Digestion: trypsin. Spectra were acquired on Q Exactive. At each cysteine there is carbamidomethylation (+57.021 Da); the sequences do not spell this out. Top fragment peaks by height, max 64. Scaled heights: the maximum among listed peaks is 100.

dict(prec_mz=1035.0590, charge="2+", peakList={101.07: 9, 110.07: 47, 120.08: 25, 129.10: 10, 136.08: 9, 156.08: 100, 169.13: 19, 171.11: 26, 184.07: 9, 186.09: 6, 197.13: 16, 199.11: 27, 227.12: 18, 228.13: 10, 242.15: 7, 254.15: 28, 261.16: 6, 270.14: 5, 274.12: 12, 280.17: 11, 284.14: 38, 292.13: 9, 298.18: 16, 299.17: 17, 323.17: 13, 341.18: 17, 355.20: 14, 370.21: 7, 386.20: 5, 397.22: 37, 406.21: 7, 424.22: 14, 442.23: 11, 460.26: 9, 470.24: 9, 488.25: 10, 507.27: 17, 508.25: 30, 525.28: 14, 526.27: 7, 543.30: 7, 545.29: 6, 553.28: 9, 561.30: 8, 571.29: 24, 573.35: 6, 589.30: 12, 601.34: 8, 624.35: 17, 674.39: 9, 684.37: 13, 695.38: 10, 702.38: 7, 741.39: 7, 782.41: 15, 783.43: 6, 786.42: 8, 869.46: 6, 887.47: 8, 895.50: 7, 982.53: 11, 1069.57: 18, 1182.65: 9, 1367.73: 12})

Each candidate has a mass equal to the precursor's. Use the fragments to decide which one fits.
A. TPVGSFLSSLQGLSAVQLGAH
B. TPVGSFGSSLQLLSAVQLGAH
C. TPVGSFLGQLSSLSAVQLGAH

Option C. Match counts for b and y ions: 17 for A, 14 for B and 21 for C.

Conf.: 0.99
Fragment annotation: 156.08 y1 | 227.12 y2 | 284.14 y3 | 397.22 y4 | 525.28 y5 | 624.35 y6 | 695.38 y7 | 782.41 y8 | 895.50 y9 | 982.53 y10 | 1069.57 y11 | 1182.65 y12 | 1367.73 y14 | 684.37 y14^2 | 199.11 b2 | 298.18 b3 | 355.20 b4 | 442.23 b5 | 589.30 b6 | 702.38 b7 | 887.47 b9 | 508.25 y5-NH3 | 280.17 b3-H2O | 424.22 b5-H2O | 571.29 b6-H2O | 741.39 b8-H2O | 869.46 b9-H2O | 171.11 a2 | 561.30 a6 | 674.39 a7 | 169.13 int. PV-CO | 186.09 int. GQ | 197.13 int. PV | 228.13 int. VQ | 242.15 int. QL | 254.15 int. PVG | 261.16 int. FL | 274.12 int. GSF-H2O | 292.13 int. GSF | 299.17 int. LGQ | 341.18 int. PVGS | 370.21 int. QLGA | 386.20 int. GQLS | 488.25 int. PVGSF | 601.34 int. PVGSFL | 101.07 immonium Q | 110.07 immonium H | 120.08 immonium F